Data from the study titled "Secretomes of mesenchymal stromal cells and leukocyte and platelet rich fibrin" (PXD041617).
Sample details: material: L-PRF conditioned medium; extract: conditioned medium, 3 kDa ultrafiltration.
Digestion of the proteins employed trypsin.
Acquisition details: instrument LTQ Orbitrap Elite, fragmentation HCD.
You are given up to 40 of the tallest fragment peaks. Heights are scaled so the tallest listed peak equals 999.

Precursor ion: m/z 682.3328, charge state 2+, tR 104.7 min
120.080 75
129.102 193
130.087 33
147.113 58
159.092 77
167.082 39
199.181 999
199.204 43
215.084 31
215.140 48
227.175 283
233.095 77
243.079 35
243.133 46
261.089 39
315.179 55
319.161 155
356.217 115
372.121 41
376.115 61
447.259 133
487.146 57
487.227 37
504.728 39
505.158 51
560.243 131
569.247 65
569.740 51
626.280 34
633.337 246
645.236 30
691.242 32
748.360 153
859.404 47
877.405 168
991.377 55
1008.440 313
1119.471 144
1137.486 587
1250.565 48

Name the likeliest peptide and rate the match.
1. LIEMEDWKGDK [0.99]

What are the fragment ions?
* 129.10 = y1-H2O
* 130.09 = y1-NH3
* 147.11 = y1
* 159.09 = Imm-W
* 199.18 = a2
* 215.14 = internal IE-CO
* 227.18 = b2
* 233.10 = internal EM-CO
* 243.08 = internal EM-H2O
* 243.13 = internal IE
* 261.09 = internal EM
* 315.18 = internal WK
* 319.16 = y3
* 356.22 = b3
* 376.12 = internal MED
* 447.26 = y4
* 487.23 = internal DWKG
* 504.73 = y8++
* 505.16 = internal EMED
* 560.24 = y9-H2O++
* 569.25 = y9++
* 633.34 = y5
* 748.36 = y6
* 859.40 = y7-H2O
* 877.41 = y7
* 1008.44 = y8
* 1119.47 = y9-H2O
* 1137.49 = y9
* 1250.57 = y10